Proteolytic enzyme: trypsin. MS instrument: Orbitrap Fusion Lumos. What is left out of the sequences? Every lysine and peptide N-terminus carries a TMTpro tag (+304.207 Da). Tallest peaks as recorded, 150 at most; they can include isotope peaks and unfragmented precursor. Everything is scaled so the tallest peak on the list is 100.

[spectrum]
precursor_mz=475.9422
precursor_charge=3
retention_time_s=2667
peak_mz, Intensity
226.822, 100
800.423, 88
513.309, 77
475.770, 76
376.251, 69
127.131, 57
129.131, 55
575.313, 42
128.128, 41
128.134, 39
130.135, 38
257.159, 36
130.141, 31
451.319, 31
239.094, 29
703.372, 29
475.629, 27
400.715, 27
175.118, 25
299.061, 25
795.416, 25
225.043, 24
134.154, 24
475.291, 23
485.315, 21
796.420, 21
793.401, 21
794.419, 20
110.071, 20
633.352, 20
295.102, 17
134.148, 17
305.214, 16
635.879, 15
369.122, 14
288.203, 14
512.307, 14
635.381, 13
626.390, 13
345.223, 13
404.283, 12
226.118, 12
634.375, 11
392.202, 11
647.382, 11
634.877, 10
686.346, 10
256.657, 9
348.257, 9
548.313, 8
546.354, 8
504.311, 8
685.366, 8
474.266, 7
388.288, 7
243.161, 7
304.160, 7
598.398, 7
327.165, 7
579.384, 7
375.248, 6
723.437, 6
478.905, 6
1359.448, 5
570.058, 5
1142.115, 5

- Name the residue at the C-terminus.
  Arginine, symbol R.

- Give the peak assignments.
  * 800.423 = y7
* 513.309 = b2
* 376.251 = b1
* 127.131 = tag reporter
* 129.131 = tag reporter
* 575.313 = y5
* 128.128 = tag reporter
* 128.134 = tag reporter
* 130.135 = tag reporter
* 257.159 = b2++
* 130.141 = tag reporter
* 703.372 = y6
* 400.715 = y7++
* 175.118 = y1
* 134.154 = tag reporter
* 485.315 = a2
* 110.071 = immonium H
* 134.148 = tag reporter
* 305.214 = whole tag
* 288.203 = y2
* 626.390 = b3
* 345.223 = y3
* 226.118 = internal PQ
* 392.202 = y7-NH3++
* 686.346 = y6-NH3
* 348.257 = a1
* 685.366 = y6-H2O
* 474.266 = y4
* 598.398 = a3
* 327.165 = internal PQT

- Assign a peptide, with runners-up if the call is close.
  - AHLPQTEGLR	99%

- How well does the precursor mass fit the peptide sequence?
  -0.9 ppm, based on a calculated m/z of 475.9426.

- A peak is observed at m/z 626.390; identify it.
  Ion b3 is the peak at m/z 626.390: the first 3 residues (AHL), charge 1+.

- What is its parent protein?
  Predicted hydrolase or acyltransferase (Bd3483, Q6MHQ7), residues 21 to 30.